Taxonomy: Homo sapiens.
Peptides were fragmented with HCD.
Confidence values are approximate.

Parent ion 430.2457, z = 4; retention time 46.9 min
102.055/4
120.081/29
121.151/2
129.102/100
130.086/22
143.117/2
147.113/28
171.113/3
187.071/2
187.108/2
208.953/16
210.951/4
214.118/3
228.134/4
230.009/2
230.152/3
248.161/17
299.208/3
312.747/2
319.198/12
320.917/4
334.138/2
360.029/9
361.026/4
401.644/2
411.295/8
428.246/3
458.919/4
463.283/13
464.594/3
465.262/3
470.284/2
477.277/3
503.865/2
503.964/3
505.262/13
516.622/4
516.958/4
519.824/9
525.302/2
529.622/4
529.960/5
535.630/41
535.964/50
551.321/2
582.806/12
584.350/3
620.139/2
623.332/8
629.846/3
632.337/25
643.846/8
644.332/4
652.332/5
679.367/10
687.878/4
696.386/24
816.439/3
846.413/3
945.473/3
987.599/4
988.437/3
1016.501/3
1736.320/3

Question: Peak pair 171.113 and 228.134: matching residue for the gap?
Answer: Peak-to-peak difference 57.021; matches glycine (G), residue mass 57.021.

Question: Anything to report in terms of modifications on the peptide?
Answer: No, nothing to report.

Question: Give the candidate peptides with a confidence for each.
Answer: LGGVKVERQVFGEATK
Match probability: 0.99

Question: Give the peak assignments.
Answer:
| m/z | ion |
|---|---|
| 102.055 | immonium E |
| 120.081 | immonium F |
| 129.102 | y1-H2O |
| 130.086 | y1-NH3 |
| 143.117 | a2 |
| 147.113 | y1 |
| 171.113 | b2 |
| 187.071 | int(GE) |
| 214.118 | int(GGV) |
| 228.134 | b3 |
| 230.152 | y2-H2O |
| 248.161 | y2 |
| 319.198 | y3 |
| 334.138 | int(FGE) |
| 464.594 | y12^3+ |
| 505.262 | y5 |
| 516.622 | y14^3+ |
| 516.958 | y14^3+ 13C |
| 535.630 | y15^3+ |
| 535.964 | y15^3+ 13C |
| 582.806 | y10^2+ |
| 623.332 | y11-H2O^2+ |
| 632.337 | y11^2+ |
| 652.332 | y6 |
| 687.878 | y12-NH3^2+ |
| 696.386 | y12^2+ |

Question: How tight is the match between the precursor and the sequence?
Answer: From the calculated m/z, 430.2453, an error of +0.8 ppm follows.

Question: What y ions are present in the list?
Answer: y1, y2, y3, y5, y6, y10, y11, y12, y14 and y15.

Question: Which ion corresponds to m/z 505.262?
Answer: Ion: y5. m/z: 505.262. Corresponds to the last 5 residues (GEATK), charge 1+.

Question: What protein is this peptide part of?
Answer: Cathepsin D (CTSD, P07339), residues 169 to 184.